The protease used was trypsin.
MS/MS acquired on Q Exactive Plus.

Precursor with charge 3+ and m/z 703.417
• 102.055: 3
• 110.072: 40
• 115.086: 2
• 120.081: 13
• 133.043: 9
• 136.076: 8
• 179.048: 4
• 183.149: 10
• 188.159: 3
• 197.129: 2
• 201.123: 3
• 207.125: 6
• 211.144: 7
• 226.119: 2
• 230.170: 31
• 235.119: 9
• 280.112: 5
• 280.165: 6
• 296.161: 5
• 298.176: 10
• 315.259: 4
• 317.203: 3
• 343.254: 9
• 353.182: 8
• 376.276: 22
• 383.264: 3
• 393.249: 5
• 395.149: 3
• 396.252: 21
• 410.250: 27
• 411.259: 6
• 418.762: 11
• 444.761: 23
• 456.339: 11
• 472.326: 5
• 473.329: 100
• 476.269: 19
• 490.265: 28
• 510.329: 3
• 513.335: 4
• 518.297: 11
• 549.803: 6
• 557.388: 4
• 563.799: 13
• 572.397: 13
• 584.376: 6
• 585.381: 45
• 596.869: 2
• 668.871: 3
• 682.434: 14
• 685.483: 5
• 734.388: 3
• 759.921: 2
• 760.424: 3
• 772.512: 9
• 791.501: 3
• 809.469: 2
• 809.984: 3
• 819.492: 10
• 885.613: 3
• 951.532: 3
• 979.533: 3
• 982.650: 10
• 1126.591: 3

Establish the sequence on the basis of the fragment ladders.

Neutral mass 2107.229 Da (precursor m/z 703.417, 3+).

y series from the C-terminal end, starting value H2O + H+ (19.018):
y1 376.276: +357.258 = K(+229.16)
y2 473.329: +97.053 = P
y3 572.397: +99.068 = V
y4 685.483: +113.086 = L/I
y5 772.512: +87.029 = S
y7 982.650: +210.138 = possibly L/I + P (order not shown)
Last y -> MH+ (whole peptide): 1125.59 = a stretch of undetermined residues

b series, N-terminal residue first, counted from a proton (1.007):
b1 343.254: +342.247 = L/I with the terminal +229.16
b2 456.339: +113.085 = L/I
b3 585.381: +129.042 = E
b4 682.434: +97.053 = P
b5 819.492: +137.058 = H
b7 1126.591: +307.099 = possibly C(+57.02) + F (order not shown)

Reading, N- to C-terminus: (tmt)-LLEPH<307.099><210.138>SLVPK(tmt) (unresolved stretches are given as masses). L stands for leucine or isoleucine, which have the same mass.

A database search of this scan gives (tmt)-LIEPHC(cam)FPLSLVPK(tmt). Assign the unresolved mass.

307.099 = C(cam)F (calculated 307.099)
210.138 = PL (calculated 210.137)
Whole peptide: calculated 2107.227 Da, measured 2107.229.

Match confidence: almost certain, 99%
Ion assignments: 102.055: Imm-E, 110.072: Imm-H, 120.081: Imm-F, 133.043: Imm-C(cam), 183.149: internal PL-CO, 197.129: internal VP, 201.123: internal LS, 207.125: internal PH-CO, 211.144: internal PL, 230.170: intact tag, 235.119: internal PH, 280.165: internal PLS-H2O, 298.176: internal PLS, 315.259: a1, 343.254: b1, 376.276: y1, 395.149: internal PHC(cam), 410.250: b5^2, 411.259: internal PLSL, 456.339: b2, 473.329: y2, 490.265: b6^2, 510.329: internal PLSLV, 557.388: a3, 563.799: b7^2, 572.397: y3, 585.381: b3, 668.871: b9^2, 682.434: b4, 685.483: y4, 759.921: b11-H2O^2, 760.424: b11-H2O^2 iso1, 772.512: y5, 791.501: a5, 819.492: b5, 982.650: y7, 1126.591: b7